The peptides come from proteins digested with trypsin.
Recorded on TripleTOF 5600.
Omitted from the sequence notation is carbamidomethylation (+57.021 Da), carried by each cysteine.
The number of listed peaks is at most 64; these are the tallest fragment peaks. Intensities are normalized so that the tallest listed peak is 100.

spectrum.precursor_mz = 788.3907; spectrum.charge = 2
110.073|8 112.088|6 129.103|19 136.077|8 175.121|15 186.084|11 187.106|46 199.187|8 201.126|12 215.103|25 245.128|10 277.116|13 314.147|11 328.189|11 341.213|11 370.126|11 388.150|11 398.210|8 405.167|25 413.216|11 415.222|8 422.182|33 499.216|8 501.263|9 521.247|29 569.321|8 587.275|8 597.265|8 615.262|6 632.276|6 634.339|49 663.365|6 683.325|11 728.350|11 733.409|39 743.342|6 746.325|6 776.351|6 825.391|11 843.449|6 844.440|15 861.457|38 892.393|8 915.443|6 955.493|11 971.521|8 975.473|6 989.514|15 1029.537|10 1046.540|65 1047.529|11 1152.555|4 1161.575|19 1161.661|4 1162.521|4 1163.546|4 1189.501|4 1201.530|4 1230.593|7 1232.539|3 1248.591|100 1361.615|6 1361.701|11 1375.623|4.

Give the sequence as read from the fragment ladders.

With m/z 788.3907 and charge 2+, the precursor has a neutral mass of 1574.767 Da.

y ions, from the C-terminus, starting at water plus a proton (19.018):
y1 175.121: +156.103 = R
y3 422.182: +247.061 = a gap that could be C(+57.02) + S
y4 521.247: +99.065 = V
y5 634.339: +113.092 = L/I
y6 733.409: +99.070 = V
y7 861.457: +128.048 = Q
y8 989.514: +128.057 = Q
y9 1046.540: +57.026 = G
y10 1161.575: +115.035 = D
y11 1248.591: +87.016 = S
Last y ion to whole peptide (MH+): 327.18 = an unassigned stretch

b-ion series, N-terminus onward, starting at 1.007 (a proton):
b2 215.103: +214.096 = a gap that could be D + V
b3 328.189: +113.086 = L/I
b4 415.222: +87.033 = S
b6 587.275: +172.053 = a gap that could be D + G

Partial sequence: (214.096 Da)LSDGQQVLV(247.061 Da)R. L is written for L/I.

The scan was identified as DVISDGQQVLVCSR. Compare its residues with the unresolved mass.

The gap of 214.096 is DV, calculated 214.095.
The gap of 247.061 is C(cam)S, calculated 247.063.
Calculated mass 1574.772 Da; observed 1574.767 Da.

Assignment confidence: confident, 99%
Explained peaks: 175.121 (y(1)), 422.182 (y(3)), 521.247 (y(4)), 634.339 (y(5)), 733.409 (y(6)), 861.457 (y(7)), 989.514 (y(8)), 1046.540 (y(9)), 1161.575 (y(10)), 1248.591 (y(11)), 1361.701 (y(12)), 215.103 (b(2)), 328.189 (b(3)), 415.222 (b(4)), 587.275 (b(6)), 245.128 (y(2)-17), 843.449 (y(7)-18), 844.440 (y(7)-17), 971.521 (y(8)-18), 1029.537 (y(9)-17), 1230.593 (y(11)-18), 825.391 (b(8)-18), 187.106 (a(2)), 201.126 (int IS), 314.147 (int GQQ), 388.150 (int SDGQ), 413.216 (int GQQV), 112.088 (imm. R-17)